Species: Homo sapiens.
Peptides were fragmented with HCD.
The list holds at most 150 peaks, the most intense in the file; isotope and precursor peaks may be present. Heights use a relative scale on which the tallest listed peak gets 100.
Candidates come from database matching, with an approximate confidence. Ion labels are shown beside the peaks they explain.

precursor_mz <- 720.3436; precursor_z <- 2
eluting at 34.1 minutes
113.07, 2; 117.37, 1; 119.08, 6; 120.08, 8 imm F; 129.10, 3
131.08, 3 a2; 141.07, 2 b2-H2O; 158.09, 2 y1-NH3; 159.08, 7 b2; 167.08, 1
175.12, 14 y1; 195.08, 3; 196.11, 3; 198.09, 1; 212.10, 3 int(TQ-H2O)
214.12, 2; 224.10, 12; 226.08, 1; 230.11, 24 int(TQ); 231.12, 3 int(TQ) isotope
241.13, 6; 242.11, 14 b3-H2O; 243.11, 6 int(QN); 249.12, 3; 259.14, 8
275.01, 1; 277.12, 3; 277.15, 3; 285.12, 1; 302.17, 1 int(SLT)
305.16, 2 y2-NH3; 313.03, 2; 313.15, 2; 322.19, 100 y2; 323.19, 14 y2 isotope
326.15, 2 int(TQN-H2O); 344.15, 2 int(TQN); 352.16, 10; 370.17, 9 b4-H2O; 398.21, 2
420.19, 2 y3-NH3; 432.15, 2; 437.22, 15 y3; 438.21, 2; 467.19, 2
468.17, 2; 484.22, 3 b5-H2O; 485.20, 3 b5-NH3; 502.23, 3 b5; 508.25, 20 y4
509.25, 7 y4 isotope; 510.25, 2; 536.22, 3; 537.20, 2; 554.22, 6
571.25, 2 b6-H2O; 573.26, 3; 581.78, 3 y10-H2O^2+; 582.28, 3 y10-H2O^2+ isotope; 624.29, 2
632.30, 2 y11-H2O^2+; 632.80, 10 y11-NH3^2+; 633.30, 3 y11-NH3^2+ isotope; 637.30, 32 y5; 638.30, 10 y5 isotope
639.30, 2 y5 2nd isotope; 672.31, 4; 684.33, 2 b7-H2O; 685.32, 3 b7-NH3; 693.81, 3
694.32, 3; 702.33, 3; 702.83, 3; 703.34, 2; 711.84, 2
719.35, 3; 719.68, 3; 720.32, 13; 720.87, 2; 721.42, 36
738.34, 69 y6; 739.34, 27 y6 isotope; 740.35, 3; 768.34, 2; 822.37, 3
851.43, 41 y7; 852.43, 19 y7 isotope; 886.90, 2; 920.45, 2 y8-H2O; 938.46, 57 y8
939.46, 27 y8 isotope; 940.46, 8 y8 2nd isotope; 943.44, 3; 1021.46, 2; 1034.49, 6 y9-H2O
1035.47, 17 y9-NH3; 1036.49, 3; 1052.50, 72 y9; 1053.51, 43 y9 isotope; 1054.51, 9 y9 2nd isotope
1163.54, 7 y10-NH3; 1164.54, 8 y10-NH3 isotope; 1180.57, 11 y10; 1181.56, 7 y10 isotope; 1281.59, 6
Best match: GTTQNSLTEADFR
Confidence: very strong
Elemental formula: C59H94N18O24
Share of listed intensity explained: 79%
Bonds covered: 11 of 12
Source protein: Vacuolar protein sorting-associated protein 4B (VPS4B, O75351)
Position in protein: 315-327
Taxon: Homo sapiens